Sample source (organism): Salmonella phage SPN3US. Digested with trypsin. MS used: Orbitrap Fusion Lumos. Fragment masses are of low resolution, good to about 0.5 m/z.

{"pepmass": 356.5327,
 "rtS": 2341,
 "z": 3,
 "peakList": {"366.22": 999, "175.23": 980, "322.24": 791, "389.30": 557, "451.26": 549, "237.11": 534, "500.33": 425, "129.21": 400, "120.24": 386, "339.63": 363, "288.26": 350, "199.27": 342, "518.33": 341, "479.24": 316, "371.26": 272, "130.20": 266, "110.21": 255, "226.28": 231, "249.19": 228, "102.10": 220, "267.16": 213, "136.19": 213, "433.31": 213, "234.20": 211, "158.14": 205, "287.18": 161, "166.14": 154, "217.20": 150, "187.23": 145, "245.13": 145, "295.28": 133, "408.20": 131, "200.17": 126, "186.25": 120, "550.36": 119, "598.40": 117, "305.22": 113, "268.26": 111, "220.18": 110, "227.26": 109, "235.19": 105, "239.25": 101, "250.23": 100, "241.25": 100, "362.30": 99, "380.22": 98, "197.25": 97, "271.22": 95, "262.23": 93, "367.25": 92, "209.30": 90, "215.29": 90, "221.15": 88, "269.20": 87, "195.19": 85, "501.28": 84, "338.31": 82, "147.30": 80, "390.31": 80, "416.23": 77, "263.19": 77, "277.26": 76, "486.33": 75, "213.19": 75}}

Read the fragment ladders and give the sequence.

Precursor neutral mass is 1066.576 Da (m/z 356.5327, charge state 3+).

y-ion series, C-terminus onward, starting at 19.018 (water plus a proton):
y1 175.23: +156.21 = R
y2 288.26: +113.03 = L/I
y3 389.30: +101.04 = T
y4 518.33: +129.03 = E
Last y ion to whole peptide (MH+): 549.25 = a stretch that the mass alone does not identify

Start at 1.007 (a proton) and follow the b series from the N-terminus:
b2 237.11: +236.10 = perhaps H + V (order unknown)
b3 366.22: +129.11 = E
b4 479.24: +113.02 = L/I
b5 550.36: +71.12 = A

These steps get as far as [236.10 Da]ELAETLR, leaving the gaps open. L is written for L/I.

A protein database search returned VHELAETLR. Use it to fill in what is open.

VH accounts for the 236.10 gap (calc. 236.127).
The whole peptide comes to 1066.577 Da, against 1066.576 measured.

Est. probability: 99%
Fragment matches:
m/z 175.23: y1
m/z 288.26: y2
m/z 389.30: y3
m/z 518.33: y4
m/z 295.28: y5^2+
m/z 416.23: y7^2+
m/z 237.11: b2
m/z 366.22: b3
m/z 479.24: b4
m/z 550.36: b5
m/z 158.14: y1-NH3
m/z 271.22: y2-NH3
m/z 371.26: y3-H2O
m/z 367.25: b3 13C
m/z 390.31: y3 13C